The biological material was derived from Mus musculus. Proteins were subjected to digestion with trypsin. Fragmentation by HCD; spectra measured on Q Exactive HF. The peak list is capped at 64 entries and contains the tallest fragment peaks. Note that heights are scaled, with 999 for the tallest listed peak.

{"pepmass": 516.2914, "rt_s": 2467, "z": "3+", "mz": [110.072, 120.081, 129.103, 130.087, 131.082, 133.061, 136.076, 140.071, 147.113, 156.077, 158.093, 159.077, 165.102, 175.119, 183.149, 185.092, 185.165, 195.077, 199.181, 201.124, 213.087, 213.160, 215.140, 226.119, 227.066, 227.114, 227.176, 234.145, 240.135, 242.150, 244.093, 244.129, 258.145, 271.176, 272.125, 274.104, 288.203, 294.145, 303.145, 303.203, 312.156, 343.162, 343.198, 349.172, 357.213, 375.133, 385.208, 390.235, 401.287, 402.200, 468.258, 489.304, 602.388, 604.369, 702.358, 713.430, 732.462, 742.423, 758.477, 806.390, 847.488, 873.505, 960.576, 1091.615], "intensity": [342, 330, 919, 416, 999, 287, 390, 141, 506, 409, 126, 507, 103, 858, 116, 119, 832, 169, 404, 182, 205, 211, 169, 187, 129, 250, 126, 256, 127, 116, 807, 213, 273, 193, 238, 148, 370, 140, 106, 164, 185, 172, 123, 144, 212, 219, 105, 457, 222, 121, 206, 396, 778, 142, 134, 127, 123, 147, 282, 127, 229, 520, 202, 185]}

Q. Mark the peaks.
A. 129.10 is y1-H2O | 130.09 is y1-NH3 | 147.11 is y1 | 185.17 is a2 | 213.16 is b2 | 258.15 is y2-H2O | 357.21 is y3-H2O | 604.37 is y5 | 732.46 is y6 | 847.49 is y7 | 960.58 is y8 | 1091.62 is y9

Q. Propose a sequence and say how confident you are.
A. LVDQMIDKTKVEK
Est. probability: 0.99

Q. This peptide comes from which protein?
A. Protein diaphanous homolog 1 (Diaph1, O08808), residues 455 to 467.

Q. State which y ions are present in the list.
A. y1, y5, y6, y7, y8 and y9.